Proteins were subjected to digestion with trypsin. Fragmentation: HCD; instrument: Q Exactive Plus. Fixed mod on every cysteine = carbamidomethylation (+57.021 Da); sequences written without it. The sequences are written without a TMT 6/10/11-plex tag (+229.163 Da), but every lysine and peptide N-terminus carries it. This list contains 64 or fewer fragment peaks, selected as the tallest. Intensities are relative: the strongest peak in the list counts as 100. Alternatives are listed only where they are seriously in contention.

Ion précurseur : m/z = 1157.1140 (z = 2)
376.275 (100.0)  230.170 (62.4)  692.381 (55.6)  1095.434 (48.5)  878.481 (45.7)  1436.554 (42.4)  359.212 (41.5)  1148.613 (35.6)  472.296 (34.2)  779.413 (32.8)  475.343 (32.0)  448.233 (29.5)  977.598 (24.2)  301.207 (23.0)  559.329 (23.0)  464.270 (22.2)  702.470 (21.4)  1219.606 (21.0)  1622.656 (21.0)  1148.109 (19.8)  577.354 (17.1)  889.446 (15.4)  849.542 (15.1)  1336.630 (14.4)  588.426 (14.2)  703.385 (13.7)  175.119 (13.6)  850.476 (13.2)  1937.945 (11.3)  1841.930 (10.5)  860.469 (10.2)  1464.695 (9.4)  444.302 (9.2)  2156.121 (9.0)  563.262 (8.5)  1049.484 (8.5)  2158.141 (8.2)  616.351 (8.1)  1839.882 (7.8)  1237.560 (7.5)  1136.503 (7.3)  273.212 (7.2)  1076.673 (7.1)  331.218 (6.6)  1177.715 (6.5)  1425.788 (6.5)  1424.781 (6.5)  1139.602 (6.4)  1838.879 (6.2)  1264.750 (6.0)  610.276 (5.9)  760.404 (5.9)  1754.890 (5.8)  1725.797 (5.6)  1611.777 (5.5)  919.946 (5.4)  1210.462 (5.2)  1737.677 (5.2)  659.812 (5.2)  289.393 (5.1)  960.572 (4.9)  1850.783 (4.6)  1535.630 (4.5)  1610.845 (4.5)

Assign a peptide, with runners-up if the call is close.
EISGSGECSTVQFNLVK
Reliability: almost certain, 99%

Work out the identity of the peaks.
tag ion 230.170 | a1 331.218 | b1 359.212 | y1 376.275 | a2 444.302 | b2 472.296 | y2 475.343 | b3 559.329 | y3 588.426 | b4 616.351 | y4 702.470 | b5 703.385 | b6 760.404 | y5 849.542 | b7 889.446 | y6-NH3 960.572 | y6 977.598 | b8 1049.484 | y7 1076.673 | b9 1136.503 | prec-H2O^2 1148.109 | prec-NH3^2 1148.613 | y8 1177.715 | b10 1237.560 | y9 1264.750 | b11 1336.630 | y10 1424.781 | y10 13C 1425.788 | b12 1464.695 | y12 1610.845 | b14 1725.797 | y14 1754.890 | b15 1838.879 | b15 13C 1839.882 | y15 1841.930 | b16 1937.945
Another precursor seems to contribute: AYLDSVPEDGWCEDCLR, charge 2, m/z 1157.52; its peaks: y1 175.119 | y3 448.233 | b2 464.270 | y4 563.262 | b3 577.354 | b4 692.381 | b5 779.413 | b6 878.481 | y8 1095.434 | y9 1210.462 | b9 1219.606 | y11 1436.554 | y12 1535.630 | y13 1622.656 | y14 1737.677